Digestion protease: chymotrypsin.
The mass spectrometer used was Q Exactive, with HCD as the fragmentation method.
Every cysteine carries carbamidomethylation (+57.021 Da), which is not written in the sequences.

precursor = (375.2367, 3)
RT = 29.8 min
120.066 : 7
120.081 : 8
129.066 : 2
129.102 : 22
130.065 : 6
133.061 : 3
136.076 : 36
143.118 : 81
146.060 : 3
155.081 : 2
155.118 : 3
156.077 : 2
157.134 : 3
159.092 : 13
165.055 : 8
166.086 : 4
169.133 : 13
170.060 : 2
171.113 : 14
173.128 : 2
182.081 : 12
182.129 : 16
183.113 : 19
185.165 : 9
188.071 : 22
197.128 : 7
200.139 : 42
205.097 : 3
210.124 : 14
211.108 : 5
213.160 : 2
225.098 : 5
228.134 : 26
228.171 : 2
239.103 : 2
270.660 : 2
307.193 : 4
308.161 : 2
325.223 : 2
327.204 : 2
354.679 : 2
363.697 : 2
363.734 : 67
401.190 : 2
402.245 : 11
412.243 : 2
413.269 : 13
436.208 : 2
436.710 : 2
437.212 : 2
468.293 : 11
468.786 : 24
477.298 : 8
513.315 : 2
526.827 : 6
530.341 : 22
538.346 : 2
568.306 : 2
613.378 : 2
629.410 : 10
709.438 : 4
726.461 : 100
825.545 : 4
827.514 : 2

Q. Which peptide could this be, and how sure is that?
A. AVQVPVKGRGL (confidence 99%)

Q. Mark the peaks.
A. y7 (726.461); a2 (143.118); y7++ (363.734); internal VQ-CO (200.139); internal VQ (228.134); y9-NH3++ (468.786); y5 (530.341); b2 (171.113); y8++ (413.269); internal VP-CO (169.133); b9++ (468.293); y4 (402.245); y6 (629.410); y9++ (477.298); internal VP (197.128); y10++ (526.827); y7-NH3 (709.438); y5-NH3 (513.315); internal PVK (325.223); internal VQV (327.204); internal PVKGR (538.346); internal VK (228.171)

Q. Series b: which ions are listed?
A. b2 and b9.

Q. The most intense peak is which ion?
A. Ion: y7. m/z: 726.461. Corresponds to the last 7 residues (PVKGRGL), charge 1+.

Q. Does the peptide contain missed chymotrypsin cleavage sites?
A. Missed sites: 0.

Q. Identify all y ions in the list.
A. y4, y5, y6, y7, y8, y9 and y10.